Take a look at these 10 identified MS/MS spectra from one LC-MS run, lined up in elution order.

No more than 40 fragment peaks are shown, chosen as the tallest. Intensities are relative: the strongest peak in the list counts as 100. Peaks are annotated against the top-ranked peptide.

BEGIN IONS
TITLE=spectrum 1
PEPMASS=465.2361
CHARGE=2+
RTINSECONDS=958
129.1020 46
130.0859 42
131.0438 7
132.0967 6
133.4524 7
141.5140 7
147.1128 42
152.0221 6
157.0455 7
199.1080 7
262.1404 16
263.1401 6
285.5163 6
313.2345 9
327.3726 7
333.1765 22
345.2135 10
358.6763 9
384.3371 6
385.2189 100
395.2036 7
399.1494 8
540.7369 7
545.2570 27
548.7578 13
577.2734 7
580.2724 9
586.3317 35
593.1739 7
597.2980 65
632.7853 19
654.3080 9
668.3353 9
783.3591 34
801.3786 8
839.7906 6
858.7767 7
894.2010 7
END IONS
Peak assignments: y(1) +K at 147.1128 | y(2) +D at 262.1404 | y(3) +A at 333.1765 | y(5) +PD at 545.2570 | b(3) +RLD at 385.2189 | b(5) +PD at 597.2980 | b(6) +A at 668.3353 | b(7) +D at 783.3591 | y(1)-H2O at 129.1020 | y(1)-NH3 at 130.0859 | b(5)-NH3 at 580.2724 | internal-DPDA at 399.1494
Matches: {"RLDPDADK": "high"}
Molecular formula: C38H64N12O15 | Calculated mass: 928.4614 Da | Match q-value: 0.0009 | Precursor neutral mass: 928.458 Da | Residues the ladder does not order: R1-D3, P4-D5

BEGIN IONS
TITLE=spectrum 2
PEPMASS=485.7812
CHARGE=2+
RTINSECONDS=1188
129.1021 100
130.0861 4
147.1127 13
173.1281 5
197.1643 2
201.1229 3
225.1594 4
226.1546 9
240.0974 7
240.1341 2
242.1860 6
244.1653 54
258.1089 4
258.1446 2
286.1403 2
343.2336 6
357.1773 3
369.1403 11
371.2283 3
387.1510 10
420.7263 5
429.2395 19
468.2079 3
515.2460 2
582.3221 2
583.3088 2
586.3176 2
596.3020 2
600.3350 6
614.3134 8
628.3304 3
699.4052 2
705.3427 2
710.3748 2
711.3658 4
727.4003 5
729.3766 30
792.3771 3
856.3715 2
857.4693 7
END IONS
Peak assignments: y(1) +K at 147.1127 | y(2) +P at 244.1653 | y(3) +V at 343.2336 | y(5) +QE at 600.3350 | y(6) +E at 729.3766 | y(7) +K at 857.4693 | y(7) 2+ at 429.2395 | b(2) +LK at 242.1860 | b(3) +E at 371.2283 | b(5) +QE at 628.3304 | b(6) +V at 727.4003 | y(1)-H2O at 129.1021 | y(1)-NH3 at 130.0861 | y(2)-H2O at 226.1546 | y(5)-H2O at 582.3221 | y(5)-NH3 at 583.3088 | y(6)-H2O at 711.3658 | y(7)-NH3 2+ at 420.7263 | b(2)-NH3 at 225.1594 | b(6)-NH3 at 710.3748 | a(6) at 699.4052 | internal-EQ-H2O at 240.0974 | internal-KE-H2O at 240.1341 | internal-EQ at 258.1089 | internal-KE at 258.1446 | internal-QEV at 357.1773 | internal-EQE-H2O at 369.1403 | internal-EQE at 387.1510 | internal-KEQE at 515.2460
Matches: {"LKEQEVPK": "high"}
Molecular formula: C43H75N11O14 | Calculated mass: 969.5495 Da | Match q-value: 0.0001 | Precursor neutral mass: 969.548 Da | Residues the ladder does not order: Q4-E5

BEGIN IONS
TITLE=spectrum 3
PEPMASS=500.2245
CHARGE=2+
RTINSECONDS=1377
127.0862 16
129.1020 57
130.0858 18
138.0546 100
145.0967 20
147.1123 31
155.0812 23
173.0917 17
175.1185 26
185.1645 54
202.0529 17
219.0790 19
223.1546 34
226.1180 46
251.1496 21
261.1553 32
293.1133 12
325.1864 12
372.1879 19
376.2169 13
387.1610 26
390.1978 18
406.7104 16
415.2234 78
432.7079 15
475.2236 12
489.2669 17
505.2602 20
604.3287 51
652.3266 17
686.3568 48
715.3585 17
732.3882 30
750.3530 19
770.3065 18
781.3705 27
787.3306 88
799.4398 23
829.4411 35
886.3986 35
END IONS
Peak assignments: y(1) +K at 147.1123 | y(2) +N at 261.1553 | y(3) +E at 390.1978 | y(4) +V at 489.2669 | y(5) +Y at 652.3266 | y(6) +E at 781.3705 | b(2) +AM(+15.99) at 219.0790 | y(1)-H2O at 129.1020 | y(1)-NH3 at 130.0858 | y(3)-H2O at 372.1879 | b(2)-CH4SO at 155.0812
Matches: {"AM(+15.99)EYVENK": "high"}
Molecular formula: C42H66N10O16S | Calculated mass: 998.4379 Da | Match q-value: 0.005 | Precursor neutral mass: 998.434 Da | Residues the ladder does not order: A1-M2

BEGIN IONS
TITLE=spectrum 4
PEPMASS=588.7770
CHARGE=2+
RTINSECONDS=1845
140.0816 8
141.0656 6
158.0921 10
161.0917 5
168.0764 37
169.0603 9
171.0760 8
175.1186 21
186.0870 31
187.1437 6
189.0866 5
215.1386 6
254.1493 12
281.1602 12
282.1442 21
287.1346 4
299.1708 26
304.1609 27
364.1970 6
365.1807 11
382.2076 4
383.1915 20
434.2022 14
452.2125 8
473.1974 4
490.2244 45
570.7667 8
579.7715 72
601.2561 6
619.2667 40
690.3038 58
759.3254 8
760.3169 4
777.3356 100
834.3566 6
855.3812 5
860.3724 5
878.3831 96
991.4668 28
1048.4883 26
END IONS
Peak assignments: y(1) +R at 175.1186 | y(2) +E at 304.1609 | y(4) +GE at 490.2244 | y(5) +E at 619.2667 | y(6) +A at 690.3038 | y(7) +S at 777.3356 | y(8) +T at 878.3831 | y(9) +L at 991.4668 | y(10) +G at 1048.4883 | b(2) +QG at 186.0870 | b(3) +L at 299.1708 | y(2)-NH3 at 287.1346 | y(4)-NH3 at 473.1974 | y(5)-H2O at 601.2561 | y(7)-H2O at 759.3254 | y(8)-H2O at 860.3724 | b(2)-H2O at 168.0764 | b(2)-NH3 at 169.0603 | b(3)-H2O at 281.1602 | b(3)-NH3 at 282.1442 | b(4)-H2O at 382.2076 | b(4)-NH3 at 383.1915 | b(9)-H2O at 855.3812 | a(2) at 158.0921 | parent-H2O 2+ at 579.7715 | internal-TS-CO at 161.0917 | internal-TS-H2O at 171.0760 | internal-LT-CO at 187.1437 | internal-TS at 189.0866 | internal-LT at 215.1386
Matches: {"QGLTSAEGEER": "high"}
Molecular formula: C46H77N15O21 | Calculated mass: 1175.5418 Da | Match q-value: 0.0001 | Precursor neutral mass: 1175.539 Da | Residues the ladder does not order: G8-E9

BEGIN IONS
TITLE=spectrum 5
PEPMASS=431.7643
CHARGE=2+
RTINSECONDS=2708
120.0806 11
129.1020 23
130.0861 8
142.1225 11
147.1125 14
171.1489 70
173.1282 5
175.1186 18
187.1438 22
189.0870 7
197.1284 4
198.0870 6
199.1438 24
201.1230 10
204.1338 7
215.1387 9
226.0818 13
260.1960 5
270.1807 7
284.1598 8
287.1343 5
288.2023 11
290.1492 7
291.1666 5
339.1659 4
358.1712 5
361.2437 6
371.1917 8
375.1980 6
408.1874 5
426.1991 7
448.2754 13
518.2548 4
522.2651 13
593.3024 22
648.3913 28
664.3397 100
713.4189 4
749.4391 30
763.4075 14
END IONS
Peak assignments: y(1) +K at 147.1125 | y(2) +L at 260.1960 | y(3) +T at 361.2437 | y(4) +S at 448.2754 | y(6) +SI at 648.3913 | y(7) +T at 749.4391 | b(2) +IT at 215.1387 | y(1)-H2O at 129.1020 | y(1)-NH3 at 130.0861 | b(2)-H2O at 197.1284 | b(3)-H2O at 284.1598 | a(2) at 187.1438
Matches: {"ITSISTLK": "high"}
Molecular formula: C38H71N9O13 | Calculated mass: 861.5171 Da | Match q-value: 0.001 | Precursor neutral mass: 861.514 Da | Residues the ladder does not order: S3-I4
Probably mixed in: VVAAFAER [z=2] - y(1) at 175.1186 | b(2) at 199.1438 | b(3) at 270.1807 | y(3) at 375.1980 | y(4) at 522.2651 | y(5) at 593.3024 | y(6) at 664.3397 | y(7) at 763.4075

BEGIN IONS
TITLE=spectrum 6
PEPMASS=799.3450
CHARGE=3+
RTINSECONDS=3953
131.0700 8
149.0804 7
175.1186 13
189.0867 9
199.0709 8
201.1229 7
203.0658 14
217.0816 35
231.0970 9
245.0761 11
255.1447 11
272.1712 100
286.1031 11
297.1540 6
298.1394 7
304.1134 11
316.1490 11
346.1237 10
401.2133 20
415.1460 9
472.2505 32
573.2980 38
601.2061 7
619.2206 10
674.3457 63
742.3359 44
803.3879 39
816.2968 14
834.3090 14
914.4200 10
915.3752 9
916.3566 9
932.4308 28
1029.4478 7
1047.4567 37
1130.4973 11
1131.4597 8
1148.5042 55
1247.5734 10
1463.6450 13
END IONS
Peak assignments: y(1) +R at 175.1186 | y(2) +P at 272.1712 | y(3) +E at 401.2133 | y(4) +A at 472.2505 | y(5) +T at 573.2980 | y(6) +T at 674.3457 | y(7) +E at 803.3879 | y(8) +E at 932.4308 | y(9) +D at 1047.4567 | y(10) +T at 1148.5042 | y(11) +V at 1247.5734 | y(13) +SE at 1463.6450 | b(2) +SD at 203.0658 | b(3) +T at 304.1134 | b(6) +EGE at 619.2206 | b(8) +NT at 834.3090 | y(2)-NH3 at 255.1447 | y(8)-H2O at 914.4200 | y(9)-H2O at 1029.4478 | y(10)-H2O at 1130.4973 | b(3)-H2O at 286.1031 | b(4)-H2O at 415.1460 | b(6)-H2O at 601.2061 | b(8)-H2O at 816.2968 | b(9)-H2O at 915.3752 | b(9)-NH3 at 916.3566 | internal-DT-CO at 189.0867 | internal-DT-H2O at 199.0709 | internal-TV at 201.1229 | internal-DT at 217.0816 | internal-TE at 231.0970 | internal-DE at 245.0761 | internal-AEP at 298.1394 | internal-VSE at 316.1490 | internal-DTE at 346.1237
Matches: {"SDTEGENTVSEVTDEETTAEPR": "high"}
Molecular formula: C94H150N26O47 | Calculated mass: 2395.0147 Da | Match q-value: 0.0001 | Precursor neutral mass: 2395.013 Da | Residues the ladder does not order: S1-D2, E4-E6, N7-T8, S10-E11

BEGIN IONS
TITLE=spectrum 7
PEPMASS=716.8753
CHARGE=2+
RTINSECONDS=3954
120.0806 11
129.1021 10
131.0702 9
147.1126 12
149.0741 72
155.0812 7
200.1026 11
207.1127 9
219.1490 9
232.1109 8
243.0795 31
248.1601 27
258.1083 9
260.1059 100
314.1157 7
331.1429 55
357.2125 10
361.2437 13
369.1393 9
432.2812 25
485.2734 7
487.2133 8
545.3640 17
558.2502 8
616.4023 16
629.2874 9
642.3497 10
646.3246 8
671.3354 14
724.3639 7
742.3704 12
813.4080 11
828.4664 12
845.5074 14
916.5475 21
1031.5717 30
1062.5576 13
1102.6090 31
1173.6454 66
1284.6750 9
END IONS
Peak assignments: y(1) +K at 147.1126 | y(2) +T at 248.1601 | y(3) +I at 361.2437 | y(4) +A at 432.2812 | y(5) +L at 545.3640 | y(6) +A at 616.4023 | y(8) +QT at 845.5074 | y(9) +A at 916.5475 | y(10) +D at 1031.5717 | y(11) +A at 1102.6090 | y(12) +A at 1173.6454 | b(2) +MQ at 260.1059 | b(3) +A at 331.1429 | y(1)-H2O at 129.1021 | y(13)-NH3 at 1284.6750 | y(13)-H2O 2+ at 642.3497 | b(2)-NH3 at 243.0795 | b(3)-NH3 at 314.1157 | a(2) at 232.1109 | internal-QA at 200.1026 | internal-AAD at 258.1083 | internal-TALA at 357.2125
Matches: {"MQAADAQTALAITK": "high"}
Molecular formula: C60H105N17O21S | Calculated mass: 1431.7392 Da | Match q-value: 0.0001 | Precursor neutral mass: 1431.736 Da | Residues the ladder does not order: M1-Q2, Q7-T8

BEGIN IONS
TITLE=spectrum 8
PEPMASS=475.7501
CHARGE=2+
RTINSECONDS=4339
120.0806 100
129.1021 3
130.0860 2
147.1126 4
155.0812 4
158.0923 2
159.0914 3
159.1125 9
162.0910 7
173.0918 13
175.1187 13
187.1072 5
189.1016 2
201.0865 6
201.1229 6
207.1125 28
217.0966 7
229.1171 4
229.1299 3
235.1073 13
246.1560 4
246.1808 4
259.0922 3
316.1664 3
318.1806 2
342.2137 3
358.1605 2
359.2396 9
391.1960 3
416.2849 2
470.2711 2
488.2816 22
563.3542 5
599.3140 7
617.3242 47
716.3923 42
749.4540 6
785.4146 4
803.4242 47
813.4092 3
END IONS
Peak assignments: y(1) +R at 175.1187 | y(2) +A at 246.1560 | y(3) +L at 359.2396 | y(4) +E at 488.2816 | y(5) +E at 617.3242 | y(6) +V at 716.3923 | y(7) +S at 803.4242 | b(2) +FS at 235.1073 | y(1)-NH3 at 158.0923 | y(2)-NH3 at 229.1299 | y(3)-NH3 at 342.2137 | y(4)-H2O at 470.2711 | y(5)-H2O at 599.3140 | y(7)-H2O at 785.4146 | b(2)-H2O at 217.0966 | b(3)-H2O at 316.1664 | a(2) at 207.1125 | internal-SV-CO at 159.1125 | internal-SV at 187.1072 | internal-VE-CO at 201.1229 | internal-VE at 229.1171 | internal-EE at 259.0922 | internal-VEE at 358.1605 | imm(F) at 120.0806
Matches: {"FSVEELAR": "high"}
Molecular formula: C42H67N11O14 | Calculated mass: 949.4869 Da | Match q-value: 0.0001 | Precursor neutral mass: 949.486 Da | Residues the ladder does not order: none

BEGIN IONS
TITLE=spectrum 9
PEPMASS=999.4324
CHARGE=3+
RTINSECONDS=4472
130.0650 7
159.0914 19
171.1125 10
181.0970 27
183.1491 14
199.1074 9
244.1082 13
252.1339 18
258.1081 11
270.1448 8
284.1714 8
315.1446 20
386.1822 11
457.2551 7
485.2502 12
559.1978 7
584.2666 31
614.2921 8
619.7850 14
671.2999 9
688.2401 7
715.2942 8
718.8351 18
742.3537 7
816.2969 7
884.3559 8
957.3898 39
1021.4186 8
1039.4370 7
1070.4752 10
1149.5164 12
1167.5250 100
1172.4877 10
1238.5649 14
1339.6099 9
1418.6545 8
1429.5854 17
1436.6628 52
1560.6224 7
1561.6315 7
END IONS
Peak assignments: y(2) +HK at 284.1714 | y(5) +EEE at 671.2999 | y(8) +GND at 957.3898 | y(9) +I at 1070.4752 | y(10) +P at 1167.5250 | y(10) 2+ at 584.2666 | y(11) +A at 1238.5649 | y(11) 2+ at 619.7850 | y(12) +T at 1339.6099 | y(13) +P at 1436.6628 | y(13) 2+ at 718.8351 | b(2) +WG at 244.1082 | b(3) +A at 315.1446 | b(4) +A at 386.1822 | b(5) +V at 485.2502 | b(6) +E at 614.2921 | b(7) +Q at 742.3537 | b(11) at 1172.4877 | b(13) +QE at 1429.5854 | b(14) +M at 1560.6224 | y(10)-H2O at 1149.5164 | y(13)-H2O at 1418.6545 | b(10)-H2O at 1039.4370 | a(5) at 457.2551 | internal-AV at 171.1125 | internal-PT-H2O at 181.0970 | internal-PT at 199.1074 | internal-PTA-H2O at 252.1339 | internal-EQ at 258.1081 | internal-PTA at 270.1448 | imm(W) at 159.0914 | b(14) iso1 at 1561.6315
Matches: {"WGAAVEQEEGDQEMPTAPIGNDEEEHK": "high"}
Molecular formula: C125H186N34O50S | Calculated mass: 2995.2778 Da | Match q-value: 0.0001 | Precursor neutral mass: 2995.275 Da | Residues the ladder does not order: W1-G2, E8-D11, Q12-E13, G20-D22, H26-K27

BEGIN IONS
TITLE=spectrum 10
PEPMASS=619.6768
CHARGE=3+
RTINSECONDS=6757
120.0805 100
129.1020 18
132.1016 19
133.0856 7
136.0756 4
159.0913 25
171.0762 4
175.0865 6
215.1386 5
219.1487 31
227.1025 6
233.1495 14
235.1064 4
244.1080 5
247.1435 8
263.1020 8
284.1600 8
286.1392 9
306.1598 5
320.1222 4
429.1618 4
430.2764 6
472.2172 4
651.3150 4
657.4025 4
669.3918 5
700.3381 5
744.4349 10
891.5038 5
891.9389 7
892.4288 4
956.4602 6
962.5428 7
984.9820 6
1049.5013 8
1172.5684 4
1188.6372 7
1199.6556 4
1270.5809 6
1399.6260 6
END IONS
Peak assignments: y(4) at 430.2764 | y(6) +NL at 657.4025 | y(7) +S at 744.4349 | y(8) +F at 891.5038 | y(9) +A at 962.5428 | y(11) +PE at 1188.6372 | b(6) at 669.3918 | imm(F) at 120.0805
Matches: {"QILSQVPEAFSNLALAR": "fairly high"}
Molecular formula: C83H137N23O25 | Calculated mass: 1856.0156 Da | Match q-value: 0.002 | Precursor neutral mass: 1856.009 Da | Residues the ladder does not order: Q1-V6, P7-E8, N12-L13, A14-R17

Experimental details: The biological source of the sample is Marchantia polymorpha. The digest was prepared with trypsin. Precursors were fragmented using HCD; instrument: Orbitrap Exploris 480.